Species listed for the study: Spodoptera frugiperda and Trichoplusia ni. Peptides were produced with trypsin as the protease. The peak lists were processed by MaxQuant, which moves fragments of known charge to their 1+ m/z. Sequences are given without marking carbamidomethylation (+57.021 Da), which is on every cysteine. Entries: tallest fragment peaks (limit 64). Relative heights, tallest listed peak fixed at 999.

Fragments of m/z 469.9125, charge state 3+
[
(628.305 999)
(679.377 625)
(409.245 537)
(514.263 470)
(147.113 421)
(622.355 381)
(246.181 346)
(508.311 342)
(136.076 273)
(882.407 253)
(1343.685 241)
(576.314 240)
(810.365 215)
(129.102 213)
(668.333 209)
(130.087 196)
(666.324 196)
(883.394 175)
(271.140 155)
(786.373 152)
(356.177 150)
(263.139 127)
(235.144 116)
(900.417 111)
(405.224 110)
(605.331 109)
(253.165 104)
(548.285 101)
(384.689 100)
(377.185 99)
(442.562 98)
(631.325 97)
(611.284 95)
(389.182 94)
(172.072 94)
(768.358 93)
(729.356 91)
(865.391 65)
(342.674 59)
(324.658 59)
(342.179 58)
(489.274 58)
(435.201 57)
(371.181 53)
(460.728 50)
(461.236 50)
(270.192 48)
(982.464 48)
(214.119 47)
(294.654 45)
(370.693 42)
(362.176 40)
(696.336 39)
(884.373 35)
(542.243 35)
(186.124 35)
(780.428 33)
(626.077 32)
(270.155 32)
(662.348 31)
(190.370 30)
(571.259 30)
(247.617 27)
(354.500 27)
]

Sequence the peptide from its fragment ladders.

The neutral mass is 1406.716 Da for the 3+ precursor at m/z 469.9125.

y series from the C-terminal end, starting value H2O + H+ (19.018):
y1 147.113: +128.095 = K
y2 246.181: +99.068 = V
y3 409.245: +163.064 = Y
y4 508.311: +99.066 = V
y5 622.355: +114.044 = N
y6 679.377: +57.022 = G
y7 780.428: +101.051 = T
From the final y ion to the full peptide (MH+): 627.29 = a gap, left open

b series, N-terminal end first, starting from the mass of a proton (1.007):
b2 270.192: +269.185 = possibly L/I + R
b4 514.263: +244.071 = possibly D + E, or M(+15.99) + P
b5 628.305: +114.042 = N
b6 729.356: +101.051 = T
b7 786.373: +57.017 = G
b8 900.417: +114.044 = N

These singly charged ions give only part of the sequence: <gap 269.185><gap 244.071>NTGNVYVK.

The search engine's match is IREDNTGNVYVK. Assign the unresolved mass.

- IR: calculated 269.185, observed 269.185
- ED: calculated 244.070, observed 244.071
The peptide's calculated mass is 1406.715 Da.

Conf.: 0.99
Assignments: y1-H2O 129.102, y1-NH3 130.087, imm. Y 136.076, y1 147.113, int GN 172.072, int NV-CO 186.124, int NV 214.119, int VY-CO 235.144, y2 246.181, b2-NH3 253.165, int VY 263.139, b2 270.192, int GNV 271.140, b6-H2O 2+ 356.177, b7-H2O 2+ 384.689, y3 409.245, y4 508.311, b4 514.263, y5-NH3 605.331, b5-NH3 611.284, y5 622.355, b5 628.305, y6-NH3 662.348, y6 679.377, b6 729.356, b7-H2O 768.358, y7 780.428, b7 786.373, b8-H2O 882.407, b8-NH3 883.394, b8 900.417, b9-NH3 982.464